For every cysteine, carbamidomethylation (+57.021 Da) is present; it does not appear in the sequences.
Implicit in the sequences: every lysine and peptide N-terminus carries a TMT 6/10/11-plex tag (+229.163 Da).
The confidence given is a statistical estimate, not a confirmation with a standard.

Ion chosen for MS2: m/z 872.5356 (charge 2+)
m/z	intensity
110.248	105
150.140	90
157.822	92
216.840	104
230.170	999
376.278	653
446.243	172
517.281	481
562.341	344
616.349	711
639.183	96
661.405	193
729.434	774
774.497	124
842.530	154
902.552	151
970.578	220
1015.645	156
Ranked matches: {"SEAVLLQLVADK": "near certain, 99%"}
Mods: only the fixed ones | Chemical formula: C73[13C]8H140N16[15N]2O23 | Calculated mass: 1743.0548 Da | Backbone bonds with an ion: 9 of 11 | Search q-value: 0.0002 | Organism: Homo sapiens | Neutral mass: 1743.057 Da
Marked peaks: 230.170 whole tag, 729.434 b5, 616.349 b4, 376.278 y1, 517.281 b3, 562.341 y3, 970.578 b7, 661.405 y4, 446.243 b2, 1015.645 y7, 842.530 b6, 902.552 y6, 774.497 y5

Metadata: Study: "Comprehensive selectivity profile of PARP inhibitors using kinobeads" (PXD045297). The sample originates from Homo sapiens. The sample: material: lysate mix of HEK293, K-562, HepG2 cells and placenta; method: kinobeads pull-down, TMT labelled. Digest: trypsin.